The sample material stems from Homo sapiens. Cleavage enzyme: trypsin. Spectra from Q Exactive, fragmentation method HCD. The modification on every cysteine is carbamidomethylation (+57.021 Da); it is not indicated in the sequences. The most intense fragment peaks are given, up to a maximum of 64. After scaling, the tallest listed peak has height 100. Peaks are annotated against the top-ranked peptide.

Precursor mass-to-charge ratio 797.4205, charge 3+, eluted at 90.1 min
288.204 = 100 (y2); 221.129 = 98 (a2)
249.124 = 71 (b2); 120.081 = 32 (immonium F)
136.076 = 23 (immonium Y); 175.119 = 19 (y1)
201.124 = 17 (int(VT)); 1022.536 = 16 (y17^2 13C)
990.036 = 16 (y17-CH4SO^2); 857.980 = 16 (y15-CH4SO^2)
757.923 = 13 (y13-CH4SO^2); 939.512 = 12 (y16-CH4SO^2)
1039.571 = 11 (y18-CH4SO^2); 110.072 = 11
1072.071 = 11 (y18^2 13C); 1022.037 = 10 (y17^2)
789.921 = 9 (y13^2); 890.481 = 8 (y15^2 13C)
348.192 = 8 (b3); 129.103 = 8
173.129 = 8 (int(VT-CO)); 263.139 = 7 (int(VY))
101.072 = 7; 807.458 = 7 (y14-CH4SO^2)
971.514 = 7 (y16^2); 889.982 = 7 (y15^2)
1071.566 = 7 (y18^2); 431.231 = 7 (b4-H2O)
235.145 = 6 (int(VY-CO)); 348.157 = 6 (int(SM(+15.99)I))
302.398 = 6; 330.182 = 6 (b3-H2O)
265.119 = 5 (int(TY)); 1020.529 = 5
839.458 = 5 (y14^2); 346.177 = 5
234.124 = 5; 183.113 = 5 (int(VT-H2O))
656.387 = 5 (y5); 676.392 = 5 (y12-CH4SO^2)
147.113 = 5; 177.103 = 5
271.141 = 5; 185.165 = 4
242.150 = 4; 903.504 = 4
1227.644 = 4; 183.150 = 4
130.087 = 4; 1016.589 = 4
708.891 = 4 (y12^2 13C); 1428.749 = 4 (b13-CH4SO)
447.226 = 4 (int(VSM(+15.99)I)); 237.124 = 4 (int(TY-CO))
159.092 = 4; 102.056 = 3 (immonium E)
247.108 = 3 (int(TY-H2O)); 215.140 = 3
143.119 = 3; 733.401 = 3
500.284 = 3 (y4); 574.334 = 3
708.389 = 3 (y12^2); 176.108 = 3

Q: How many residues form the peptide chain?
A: The peptide is 20 residues long.

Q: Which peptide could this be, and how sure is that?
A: TFVTYTVYVSM(+15.99)IALERPDLR, very high, 99%

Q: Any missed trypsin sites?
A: Zero.